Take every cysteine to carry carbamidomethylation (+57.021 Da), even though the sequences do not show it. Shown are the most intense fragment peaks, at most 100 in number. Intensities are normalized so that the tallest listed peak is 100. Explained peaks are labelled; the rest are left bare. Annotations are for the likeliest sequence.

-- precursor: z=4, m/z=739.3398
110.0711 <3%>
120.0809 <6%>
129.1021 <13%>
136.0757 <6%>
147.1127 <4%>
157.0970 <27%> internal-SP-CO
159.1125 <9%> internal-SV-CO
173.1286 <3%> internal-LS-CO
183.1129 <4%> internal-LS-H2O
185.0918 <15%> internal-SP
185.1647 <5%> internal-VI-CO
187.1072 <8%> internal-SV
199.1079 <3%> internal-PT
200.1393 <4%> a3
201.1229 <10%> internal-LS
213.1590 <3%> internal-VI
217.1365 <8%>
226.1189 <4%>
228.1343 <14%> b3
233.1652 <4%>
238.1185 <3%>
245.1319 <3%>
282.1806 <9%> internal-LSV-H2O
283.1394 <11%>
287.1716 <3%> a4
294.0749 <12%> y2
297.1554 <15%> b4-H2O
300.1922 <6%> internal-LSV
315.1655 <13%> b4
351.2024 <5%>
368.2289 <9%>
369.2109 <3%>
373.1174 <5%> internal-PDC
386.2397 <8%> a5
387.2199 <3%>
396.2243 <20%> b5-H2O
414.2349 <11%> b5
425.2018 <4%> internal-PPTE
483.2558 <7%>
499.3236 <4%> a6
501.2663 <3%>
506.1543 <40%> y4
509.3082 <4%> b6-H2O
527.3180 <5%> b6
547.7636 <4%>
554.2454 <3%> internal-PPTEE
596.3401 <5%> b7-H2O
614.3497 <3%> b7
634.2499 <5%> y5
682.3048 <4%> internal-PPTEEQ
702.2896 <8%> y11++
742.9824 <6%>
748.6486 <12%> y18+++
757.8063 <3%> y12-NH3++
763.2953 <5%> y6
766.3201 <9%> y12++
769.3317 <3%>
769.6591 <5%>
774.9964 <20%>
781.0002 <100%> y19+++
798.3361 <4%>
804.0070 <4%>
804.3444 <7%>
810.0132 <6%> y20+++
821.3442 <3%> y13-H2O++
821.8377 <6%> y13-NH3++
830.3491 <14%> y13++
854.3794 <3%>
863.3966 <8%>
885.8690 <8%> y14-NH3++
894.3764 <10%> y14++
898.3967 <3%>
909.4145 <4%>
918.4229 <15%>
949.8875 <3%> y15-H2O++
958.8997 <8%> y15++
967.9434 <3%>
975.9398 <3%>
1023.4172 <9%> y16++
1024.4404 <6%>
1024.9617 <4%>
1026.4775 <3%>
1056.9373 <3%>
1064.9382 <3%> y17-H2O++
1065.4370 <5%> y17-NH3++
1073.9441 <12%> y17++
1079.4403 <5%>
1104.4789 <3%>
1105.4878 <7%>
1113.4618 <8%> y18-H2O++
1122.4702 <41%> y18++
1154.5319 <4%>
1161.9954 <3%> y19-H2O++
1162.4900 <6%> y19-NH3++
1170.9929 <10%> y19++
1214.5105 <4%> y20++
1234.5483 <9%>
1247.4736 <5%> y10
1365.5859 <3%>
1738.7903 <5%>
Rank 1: GGLSVISPPTEEQQQRPEEEEKPDCD (near certain)
Modified residues: only the fixed ones
Calculated monoisotopic mass: 2953.3247 Da
Matched intensity: 71%
Bond coverage: 18 of 25
Residues whose order the peaks leave open: G1-L3, P17-E20, P23-D24, C25-D26

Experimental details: The sample: organism: Glycine max; material: soybean protein isolate; extract: alkaline extraction, acid precipitation, soluble at pH 7.2, ultrafiltration 3 kDa. The digestion used trypsin. Precursors were fragmented using HCD; instrument: Orbitrap Exploris 480.